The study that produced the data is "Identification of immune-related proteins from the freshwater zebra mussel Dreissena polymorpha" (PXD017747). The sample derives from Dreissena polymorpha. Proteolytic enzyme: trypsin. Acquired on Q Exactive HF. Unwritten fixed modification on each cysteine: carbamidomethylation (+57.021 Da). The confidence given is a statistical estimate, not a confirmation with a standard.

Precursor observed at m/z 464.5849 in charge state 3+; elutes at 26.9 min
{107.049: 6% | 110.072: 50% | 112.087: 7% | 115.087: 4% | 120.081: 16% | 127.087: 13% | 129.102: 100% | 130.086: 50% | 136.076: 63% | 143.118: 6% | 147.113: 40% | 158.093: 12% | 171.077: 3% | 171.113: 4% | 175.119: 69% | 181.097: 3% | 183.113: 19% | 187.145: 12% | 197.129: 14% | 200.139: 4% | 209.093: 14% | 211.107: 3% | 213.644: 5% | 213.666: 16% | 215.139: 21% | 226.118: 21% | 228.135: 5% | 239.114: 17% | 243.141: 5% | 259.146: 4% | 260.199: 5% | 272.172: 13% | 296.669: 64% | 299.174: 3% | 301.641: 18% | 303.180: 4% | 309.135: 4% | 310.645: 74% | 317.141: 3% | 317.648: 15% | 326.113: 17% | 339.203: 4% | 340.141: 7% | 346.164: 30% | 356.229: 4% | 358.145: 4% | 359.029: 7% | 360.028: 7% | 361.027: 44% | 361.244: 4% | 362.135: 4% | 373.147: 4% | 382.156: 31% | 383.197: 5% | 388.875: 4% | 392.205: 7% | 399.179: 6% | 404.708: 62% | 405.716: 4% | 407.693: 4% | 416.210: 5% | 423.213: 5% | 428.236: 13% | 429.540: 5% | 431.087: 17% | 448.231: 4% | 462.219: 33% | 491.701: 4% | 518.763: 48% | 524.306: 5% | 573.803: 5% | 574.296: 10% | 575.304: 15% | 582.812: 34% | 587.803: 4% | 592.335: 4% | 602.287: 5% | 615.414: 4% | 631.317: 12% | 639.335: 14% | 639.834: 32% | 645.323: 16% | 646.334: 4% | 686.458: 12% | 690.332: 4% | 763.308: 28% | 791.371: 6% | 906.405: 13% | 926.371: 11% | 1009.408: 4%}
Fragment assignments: imm. R-17 (112.087) | imm. F (120.081) | y1-17 (158.093) | y1 (175.119) | a2 (200.139) | b2-17 (211.107) | b2 (228.135) | y4^2 (296.669) | b3-17 (339.203) | b3 (356.229) | y9^3 (388.875) | b7-17^2 (392.205) | y6^2 (404.708) | y3-17 (428.236) | y7^2 (462.219) | y8^2 (518.763) | y9-18^2 (573.803) | y9-17^2 (574.296) | y4-17 (575.304) | y9^2 (582.812) | y4 (592.335) | y10-17^2 (631.317) | y10^2 (639.834) | y5-17 (690.332) | y6-17 (791.371) | y7-17 (906.405)
Potential peptides: {"INKLDTDFNRR": "99%"}
Formula: C59H98N20O19; Share of listed intensity explained: 34%; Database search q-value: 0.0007; Observed mass: 1390.733 Da; Stretches of unproven order: T6-D7, F8-R10